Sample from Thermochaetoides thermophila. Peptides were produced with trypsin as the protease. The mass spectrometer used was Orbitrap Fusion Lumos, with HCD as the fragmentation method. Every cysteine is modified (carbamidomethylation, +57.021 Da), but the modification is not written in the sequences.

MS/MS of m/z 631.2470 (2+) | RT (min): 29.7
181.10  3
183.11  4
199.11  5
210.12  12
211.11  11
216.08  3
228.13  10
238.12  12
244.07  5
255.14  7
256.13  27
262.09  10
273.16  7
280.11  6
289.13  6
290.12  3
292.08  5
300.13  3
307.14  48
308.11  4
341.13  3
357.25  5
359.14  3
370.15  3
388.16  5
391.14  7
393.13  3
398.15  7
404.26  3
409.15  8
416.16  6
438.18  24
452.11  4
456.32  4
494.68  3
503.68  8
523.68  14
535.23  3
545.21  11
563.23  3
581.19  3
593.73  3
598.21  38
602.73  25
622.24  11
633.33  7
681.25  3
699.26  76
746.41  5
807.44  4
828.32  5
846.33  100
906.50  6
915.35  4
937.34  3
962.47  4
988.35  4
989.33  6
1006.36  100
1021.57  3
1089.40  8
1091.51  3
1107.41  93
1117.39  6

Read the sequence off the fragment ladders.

The neutral mass calculated from the precursor m/z 631.2470 and charge 2+ is 1260.479 Da.

y series | from C-terminus | start H2O + H+ (19.018):
y2 307.14: +288.12 = possibly C(+57.02) + K
y3 438.18: +131.04 = M
y4 598.21: +160.03 = C(+57.02)
y5 699.26: +101.05 = T
y6 846.33: +147.07 = F
y7 1006.36: +160.03 = C(+57.02)
y8 1107.41: +101.05 = T
Subtracting the last y ion from MH+: 154.08 = possibly G + P

For the b series, read from the N-terminus and start from a proton (1.007):
b ion 256.13: +255.12 = a gap (residues unknown)
b ion 416.16: +160.03 = C(+57.02)
b ion 563.23: +147.07 = F

These singly charged ions give only part of the sequence: [154.08]TCFTCM[288.12].

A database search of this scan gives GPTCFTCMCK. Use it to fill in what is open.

The gap of 154.08 is GP, calculated 154.074.
The gap of 288.12 is C[Carbamidomethyl]K, calculated 288.126.
Calculated mass 1260.476 Da; observed 1260.479 Da.

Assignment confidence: 0.99
Assigned peaks: {"1006.36": "y7", "846.33": "y6", "1107.41": "y8", "699.26": "y5", "307.14": "y2", "598.21": "y4", "256.13": "b3", "602.73": "y9++", "438.18": "y3", "238.12": "b3-H2O", "545.21": "y8-H2O++", "622.24": "precursor-H2O++", "262.09": "internal-TC", "228.13": "a3", "409.15": "internal-TCF", "1089.40": "y8-H2O", "503.68": "y7++", "391.14": "internal-TCF-H2O", "398.15": "b4-H2O", "280.11": "internal-CF-CO", "416.16": "b4", "289.13": "y2-H2O", "989.33": "y7-NH3", "199.11": "internal-PT", "244.07": "internal-TC-H2O", "292.08": "internal-CM", "388.16": "a4", "828.32": "y6-H2O", "308.11": "internal-CF", "452.11": "internal-CMC", "988.35": "y7-H2O", "593.73": "y9-H2O++", "535.23": "a5", "290.12": "y2-NH3", "359.14": "internal-PTC", "393.13": "internal-TCM", "494.68": "y7-H2O++", "341.13": "y5-H2O++", "937.34": "b8-H2O", "563.23": "b5", "581.19": "y4-NH3", "681.25": "y5-H2O", "181.10": "internal-PT-H2O"}